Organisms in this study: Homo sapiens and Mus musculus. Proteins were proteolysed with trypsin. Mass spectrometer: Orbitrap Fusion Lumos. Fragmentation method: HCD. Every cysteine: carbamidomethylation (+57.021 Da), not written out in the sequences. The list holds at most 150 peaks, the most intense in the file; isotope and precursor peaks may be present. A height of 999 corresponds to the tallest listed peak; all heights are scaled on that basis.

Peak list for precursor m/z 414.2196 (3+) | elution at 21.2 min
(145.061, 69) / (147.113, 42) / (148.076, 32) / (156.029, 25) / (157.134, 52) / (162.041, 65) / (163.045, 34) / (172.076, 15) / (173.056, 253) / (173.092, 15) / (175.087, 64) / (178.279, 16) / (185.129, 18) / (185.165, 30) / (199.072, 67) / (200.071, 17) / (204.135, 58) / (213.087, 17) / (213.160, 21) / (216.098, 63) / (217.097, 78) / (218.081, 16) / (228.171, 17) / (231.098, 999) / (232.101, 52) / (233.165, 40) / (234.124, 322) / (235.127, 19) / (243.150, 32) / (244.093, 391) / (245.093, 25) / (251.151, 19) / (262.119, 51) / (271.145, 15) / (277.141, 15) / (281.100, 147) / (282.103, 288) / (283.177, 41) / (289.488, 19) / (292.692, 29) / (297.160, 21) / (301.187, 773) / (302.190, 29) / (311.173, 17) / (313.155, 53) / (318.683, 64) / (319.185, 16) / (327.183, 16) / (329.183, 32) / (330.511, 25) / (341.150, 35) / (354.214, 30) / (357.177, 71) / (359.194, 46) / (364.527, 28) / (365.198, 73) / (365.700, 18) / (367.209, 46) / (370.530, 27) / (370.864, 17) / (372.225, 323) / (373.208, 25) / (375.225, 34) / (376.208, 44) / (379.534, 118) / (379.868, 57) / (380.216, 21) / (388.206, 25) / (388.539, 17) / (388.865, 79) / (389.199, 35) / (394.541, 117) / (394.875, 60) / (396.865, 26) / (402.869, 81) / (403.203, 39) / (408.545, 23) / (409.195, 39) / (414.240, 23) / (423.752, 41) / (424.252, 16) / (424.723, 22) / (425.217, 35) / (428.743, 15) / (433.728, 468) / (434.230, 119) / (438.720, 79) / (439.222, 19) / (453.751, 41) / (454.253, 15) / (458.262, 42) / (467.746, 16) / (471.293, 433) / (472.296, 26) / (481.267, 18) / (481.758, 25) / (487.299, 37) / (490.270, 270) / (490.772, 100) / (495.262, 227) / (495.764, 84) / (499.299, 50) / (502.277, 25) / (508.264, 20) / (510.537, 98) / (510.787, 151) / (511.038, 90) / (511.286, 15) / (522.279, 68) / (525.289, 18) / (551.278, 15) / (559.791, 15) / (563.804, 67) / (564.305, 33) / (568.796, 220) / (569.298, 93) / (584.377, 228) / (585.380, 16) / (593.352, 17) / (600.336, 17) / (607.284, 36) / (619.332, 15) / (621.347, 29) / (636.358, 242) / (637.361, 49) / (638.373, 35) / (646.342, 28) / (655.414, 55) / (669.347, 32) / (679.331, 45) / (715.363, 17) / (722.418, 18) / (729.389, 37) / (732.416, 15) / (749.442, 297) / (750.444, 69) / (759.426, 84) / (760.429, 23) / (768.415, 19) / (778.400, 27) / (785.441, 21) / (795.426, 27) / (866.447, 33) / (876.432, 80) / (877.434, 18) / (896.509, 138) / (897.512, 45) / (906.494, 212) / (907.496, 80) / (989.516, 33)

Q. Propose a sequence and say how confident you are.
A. {"NFIHRDVKPD": "99%"}

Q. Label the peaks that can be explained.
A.
231.098 y2
359.194 y3
458.262 y4
729.389 y6
365.198 y6^2+
866.447 y7
433.728 y7^2+
289.488 y7^3+
490.270 y8^2+
327.183 y8^3+
563.804 y9^2+
376.208 y9^3+
262.119 b2
213.087 y2-18
424.723 y7-18^2+
425.217 y7-17^2+
481.267 y8-18^2+
481.758 y8-17^2+
245.093 b2-17
234.124 a2
408.545 precursor-17^3+
409.195 HRD internal
499.299 RDVK internal
508.264 HRDV internal
522.279 IHRD internal
232.101 y2 iso1
235.127 a2 iso1
365.700 y6^2+ iso1
434.230 y7^2+ iso1
490.772 y8^2+ iso1
564.305 y9^2+ iso1